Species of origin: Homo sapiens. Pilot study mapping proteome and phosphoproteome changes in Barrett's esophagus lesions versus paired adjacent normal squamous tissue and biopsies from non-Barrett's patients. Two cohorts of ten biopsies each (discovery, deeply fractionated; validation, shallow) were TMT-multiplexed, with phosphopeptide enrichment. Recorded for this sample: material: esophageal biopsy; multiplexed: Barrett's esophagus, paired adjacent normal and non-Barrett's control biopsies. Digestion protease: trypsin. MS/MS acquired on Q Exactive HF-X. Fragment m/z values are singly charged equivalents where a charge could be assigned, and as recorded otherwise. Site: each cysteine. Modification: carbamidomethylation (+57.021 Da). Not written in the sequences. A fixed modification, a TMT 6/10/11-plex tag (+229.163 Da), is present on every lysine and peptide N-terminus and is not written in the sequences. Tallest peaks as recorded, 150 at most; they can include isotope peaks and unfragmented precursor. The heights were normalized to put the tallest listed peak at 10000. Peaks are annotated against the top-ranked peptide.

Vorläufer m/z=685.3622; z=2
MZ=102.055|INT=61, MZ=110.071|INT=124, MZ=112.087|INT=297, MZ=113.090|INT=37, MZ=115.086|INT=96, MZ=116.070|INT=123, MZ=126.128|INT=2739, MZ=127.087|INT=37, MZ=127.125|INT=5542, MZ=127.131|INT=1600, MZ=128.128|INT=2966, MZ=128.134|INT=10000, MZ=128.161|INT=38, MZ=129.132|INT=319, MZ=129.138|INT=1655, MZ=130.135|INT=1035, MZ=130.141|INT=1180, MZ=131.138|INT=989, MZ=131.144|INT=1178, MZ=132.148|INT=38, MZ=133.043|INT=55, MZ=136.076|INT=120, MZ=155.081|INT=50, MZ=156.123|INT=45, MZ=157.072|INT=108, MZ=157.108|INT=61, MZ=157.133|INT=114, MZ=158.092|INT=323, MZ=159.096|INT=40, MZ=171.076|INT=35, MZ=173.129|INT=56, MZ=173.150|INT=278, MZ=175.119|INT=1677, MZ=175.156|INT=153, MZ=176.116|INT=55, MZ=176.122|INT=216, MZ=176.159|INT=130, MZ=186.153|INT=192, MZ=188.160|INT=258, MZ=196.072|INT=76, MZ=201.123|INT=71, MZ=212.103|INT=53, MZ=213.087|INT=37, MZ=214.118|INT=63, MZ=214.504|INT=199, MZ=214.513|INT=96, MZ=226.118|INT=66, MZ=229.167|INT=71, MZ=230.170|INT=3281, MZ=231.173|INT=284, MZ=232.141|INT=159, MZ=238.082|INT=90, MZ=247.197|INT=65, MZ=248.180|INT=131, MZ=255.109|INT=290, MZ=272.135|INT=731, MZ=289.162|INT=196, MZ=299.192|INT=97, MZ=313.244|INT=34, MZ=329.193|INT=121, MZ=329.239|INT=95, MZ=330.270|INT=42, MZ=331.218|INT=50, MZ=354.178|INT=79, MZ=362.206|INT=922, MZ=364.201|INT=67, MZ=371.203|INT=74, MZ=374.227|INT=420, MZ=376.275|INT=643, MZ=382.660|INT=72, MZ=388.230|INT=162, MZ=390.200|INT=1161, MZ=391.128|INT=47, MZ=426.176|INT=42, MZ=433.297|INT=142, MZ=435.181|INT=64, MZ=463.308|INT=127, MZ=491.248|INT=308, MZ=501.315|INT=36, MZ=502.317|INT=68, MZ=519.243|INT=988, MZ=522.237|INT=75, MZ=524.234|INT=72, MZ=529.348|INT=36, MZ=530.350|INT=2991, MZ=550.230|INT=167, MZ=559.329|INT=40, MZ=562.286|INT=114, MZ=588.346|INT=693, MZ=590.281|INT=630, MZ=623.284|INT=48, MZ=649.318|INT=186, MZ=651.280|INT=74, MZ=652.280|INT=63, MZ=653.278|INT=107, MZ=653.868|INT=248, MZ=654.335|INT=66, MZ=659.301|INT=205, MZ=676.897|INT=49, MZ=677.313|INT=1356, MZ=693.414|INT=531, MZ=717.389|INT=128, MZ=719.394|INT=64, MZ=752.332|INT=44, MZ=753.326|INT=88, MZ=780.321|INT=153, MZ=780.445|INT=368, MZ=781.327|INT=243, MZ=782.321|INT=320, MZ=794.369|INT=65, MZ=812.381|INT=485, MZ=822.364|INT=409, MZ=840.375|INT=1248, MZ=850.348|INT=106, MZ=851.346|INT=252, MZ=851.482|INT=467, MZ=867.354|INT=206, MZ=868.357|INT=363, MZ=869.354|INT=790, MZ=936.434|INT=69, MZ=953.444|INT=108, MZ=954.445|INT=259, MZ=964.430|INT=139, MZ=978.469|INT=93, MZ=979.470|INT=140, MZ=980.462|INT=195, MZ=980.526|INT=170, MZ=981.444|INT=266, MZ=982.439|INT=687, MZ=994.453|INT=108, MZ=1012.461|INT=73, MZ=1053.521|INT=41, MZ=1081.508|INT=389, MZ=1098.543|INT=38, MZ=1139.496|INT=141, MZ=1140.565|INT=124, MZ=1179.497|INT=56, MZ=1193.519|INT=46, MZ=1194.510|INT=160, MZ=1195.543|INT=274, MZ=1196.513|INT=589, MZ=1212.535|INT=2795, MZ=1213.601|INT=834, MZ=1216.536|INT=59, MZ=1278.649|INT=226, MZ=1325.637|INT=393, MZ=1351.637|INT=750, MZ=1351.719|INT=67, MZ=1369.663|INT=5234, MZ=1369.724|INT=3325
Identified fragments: 376.275 (y_1); 433.297 (y_2); 530.350 (y_3); 693.414 (y_4); 780.445 (y_5); 851.482 (y_6); 980.526 (y_7); 390.200 (b_1); 519.243 (b_2); 590.281 (b_3); 677.313 (b_4); 840.375 (b_5); 994.453 (b_7); 659.301 (b_4-H2O); 822.364 (b_5-H2O); 362.206 (a_1); 491.248 (a_2); 562.286 (a_3); 649.318 (a_4); 812.381 (a_5); 1369.724 (precursor); 102.055 (immonium E); 133.043 (immonium C(cam)); 136.076 (immonium Y); 230.170 (tag ion); 126.128 (reporter); 127.125 (reporter); 127.131 (reporter); 128.128 (reporter); 128.134 (reporter); 129.132 (reporter); 129.138 (reporter); 130.135 (reporter); 130.141 (reporter); 131.138 (reporter); 131.144 (reporter); 132.148 (reporter isotope); 231.173 (tag ion isotope)
Peptide call: CEASYPGK
ID confidence: high, 99%
Calculated mass: 1368.7113 Da | Error: -1.1 ppm | Bonds covered: 7 of 7 | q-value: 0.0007